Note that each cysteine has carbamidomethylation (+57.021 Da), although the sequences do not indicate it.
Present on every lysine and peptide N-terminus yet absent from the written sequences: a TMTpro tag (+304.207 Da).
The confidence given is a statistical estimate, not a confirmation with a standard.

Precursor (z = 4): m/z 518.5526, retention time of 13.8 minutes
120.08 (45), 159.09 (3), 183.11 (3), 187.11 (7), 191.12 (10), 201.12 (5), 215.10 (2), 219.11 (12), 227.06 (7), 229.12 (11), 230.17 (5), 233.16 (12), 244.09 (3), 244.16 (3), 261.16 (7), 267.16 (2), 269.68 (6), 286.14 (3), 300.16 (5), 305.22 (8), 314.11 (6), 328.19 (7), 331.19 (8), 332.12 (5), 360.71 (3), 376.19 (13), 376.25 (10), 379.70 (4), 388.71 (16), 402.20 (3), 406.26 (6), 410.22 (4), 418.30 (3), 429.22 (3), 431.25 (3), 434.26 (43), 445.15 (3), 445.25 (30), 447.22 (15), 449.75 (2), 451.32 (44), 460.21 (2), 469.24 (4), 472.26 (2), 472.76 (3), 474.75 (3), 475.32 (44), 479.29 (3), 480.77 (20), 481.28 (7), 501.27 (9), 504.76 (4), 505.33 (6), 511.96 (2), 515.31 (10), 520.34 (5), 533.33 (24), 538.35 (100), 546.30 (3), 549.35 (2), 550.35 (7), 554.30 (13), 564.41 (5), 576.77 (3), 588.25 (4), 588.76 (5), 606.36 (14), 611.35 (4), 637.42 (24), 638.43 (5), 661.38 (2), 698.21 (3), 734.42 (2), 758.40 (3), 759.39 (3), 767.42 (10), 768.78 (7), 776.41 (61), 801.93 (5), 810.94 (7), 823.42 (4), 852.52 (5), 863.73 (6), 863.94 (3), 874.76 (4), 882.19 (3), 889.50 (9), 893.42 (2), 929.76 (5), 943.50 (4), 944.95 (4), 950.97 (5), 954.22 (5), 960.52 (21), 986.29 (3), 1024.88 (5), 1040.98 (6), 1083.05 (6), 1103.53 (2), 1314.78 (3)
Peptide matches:
1) EVQDLAFLDVVSK (confidence 0.99)
Mods: only the fixed ones; Elemental formula: C82[13C]14H157N17[15N]4O28; Calculated monoisotopic mass: 2070.1858 Da; Backbone bonds with an ion: 9 of 12; Order not shown by the fragments: F7-V10
Assigned peaks:
- y1+, 451.32
- y2+, 538.35
- y2++, 269.68
- y3+, 637.42
- b1+, 434.26
- b2+, 533.33
- b3+, 661.38
- b4+, 776.41
- b5+, 889.50
- b6+, 960.52
- y2-H2O+, 520.34
- b2-H2O+, 515.31
- b4-H2O+, 758.40
- b4-NH3+, 759.39
- b6-NH3+, 943.50
- a1+, 406.26
- a2+, 505.33
- internal-VS, 187.11
- internal-AF-CO, 191.12
- internal-DL-CO, 201.12
- internal-DV, 215.10
- internal-AF, 219.11
- internal-DL, 229.12
- internal-FL-CO, 233.16
- internal-QD, 244.09
- internal-FL, 261.16
- internal-DLA, 300.16
- internal-LDV, 328.19
- internal-FLD, 376.19
- internal-DLAF, 447.22
- imm(F), 120.08
- cleaved tag, 305.22

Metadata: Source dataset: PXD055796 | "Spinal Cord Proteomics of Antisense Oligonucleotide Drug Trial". Sample origin: Homo sapiens. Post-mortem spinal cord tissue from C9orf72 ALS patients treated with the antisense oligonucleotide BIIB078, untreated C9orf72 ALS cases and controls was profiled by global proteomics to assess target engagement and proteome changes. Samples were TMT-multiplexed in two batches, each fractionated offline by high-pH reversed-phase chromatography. Recorded for this sample: run type: fraction series; material: spinal cord tissue; extract: high-pH reversed-phase peptide fraction; fraction: 87. The proteins had been digested by trypsin. Measured on Orbitrap Astral (HCD).